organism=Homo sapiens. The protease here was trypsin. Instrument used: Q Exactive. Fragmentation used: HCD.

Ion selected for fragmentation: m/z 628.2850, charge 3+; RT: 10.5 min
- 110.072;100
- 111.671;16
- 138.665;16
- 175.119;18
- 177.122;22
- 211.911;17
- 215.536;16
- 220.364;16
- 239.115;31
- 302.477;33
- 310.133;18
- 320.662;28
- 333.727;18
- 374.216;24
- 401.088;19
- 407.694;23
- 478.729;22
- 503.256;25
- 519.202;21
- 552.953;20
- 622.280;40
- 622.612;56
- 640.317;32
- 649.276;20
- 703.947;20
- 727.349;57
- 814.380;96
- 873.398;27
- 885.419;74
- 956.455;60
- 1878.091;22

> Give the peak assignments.
110.07: H immonium
814.38: y7
885.42: y8
956.46: y9
727.35: y6
622.61: parent-NH3+++
640.32: y5
239.12: b2
320.66: y5++
873.40: y17++
503.26: y4
374.22: y3
407.69: y7++
478.73: y9++
175.12: y1

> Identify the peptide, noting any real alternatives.
  HTQNSSSGQAASSHEQAR, high

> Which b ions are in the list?
b2.

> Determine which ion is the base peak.
The peak at m/z 110.072 is H immonium: the immonium ion of histidine.